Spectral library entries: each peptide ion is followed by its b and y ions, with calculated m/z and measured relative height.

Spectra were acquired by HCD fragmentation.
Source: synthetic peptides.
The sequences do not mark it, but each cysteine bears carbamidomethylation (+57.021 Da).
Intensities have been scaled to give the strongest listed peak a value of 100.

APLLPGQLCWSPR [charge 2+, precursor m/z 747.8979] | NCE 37
169.097 27 b2
175.119 4 y1
272.172 5 y2
282.181 35 b3
359.204 4 y3
395.265 6 b4
545.283 4 y4
550.769 6 y9++
705.314 6 y5
818.398 6 y6
946.456 3 y7
1003.478 12 y8
1100.531 100 y9
1213.615 7 y10
1326.699 4 y11

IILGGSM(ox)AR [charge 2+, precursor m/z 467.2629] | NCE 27
175.119 1 y1
227.175 46 b2
246.156 1 y2
269.126 1 y5++
297.637 1 y6++
340.259 3 b3
354.179 12 y7++
393.191 1 y3
397.281 1 b4
410.721 1 y8++
480.223 2 y4
537.245 9 y5
594.266 51 y6
707.350 100 y7
820.435 5 y8

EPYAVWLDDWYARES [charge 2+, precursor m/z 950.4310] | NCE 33
227.103 6 b2
390.166 4 b3
391.194 9 y3
461.203 17 b4
462.231 15 y4
560.271 11 b5
625.294 16 y5
746.351 4 b6
811.373 55 y6
926.400 35 y7
1041.427 42 y8
1154.511 49 y9
1340.591 100 y10
1439.659 24 y11
1510.696 15 y12

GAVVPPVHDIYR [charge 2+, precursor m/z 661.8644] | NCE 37
129.066 2 b2
175.119 7 y1
228.134 59 b3
327.203 2 b4
338.182 2 y2
401.714 2 y6++
450.240 24 y7++
451.266 19 y3
498.767 42 y8++
566.293 8 y4
703.352 15 y5
802.421 8 y6
899.473 35 y7
996.526 100 y8
1095.595 5 y9
1194.663 1 y10

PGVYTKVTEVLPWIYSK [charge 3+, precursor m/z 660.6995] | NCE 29
147.113 4 y1
155.081 18 b2
199.108 1 y3++
234.145 9 y2
254.150 14 b3
323.682 1 b6++
373.216 4 b7++
397.208 58 y3
397.216 58 y6++
417.213 6 b4
423.740 3 b8++
453.758 5 y7++
488.261 10 b9++
510.292 11 y4
518.261 7 b5
537.795 17 b10++
594.337 9 b11++
642.864 3 b12++
646.356 9 b6
667.871 2 y11++
696.372 9 y5
731.919 2 y12++
735.903 3 b13++
745.424 5 b7
782.443 4 y13++
792.445 1 b14++
793.424 100 y6
846.472 2 b8
863.974 8 y14++
906.508 19 y7
913.509 4 y15++
917.493 1 b16++
942.019 13 y16++
975.515 9 b9
1005.577 10 y8
1074.583 16 b10
1134.619 5 y9
1187.667 9 b11
1235.667 11 y10
1334.735 4 y11
1462.830 1 y12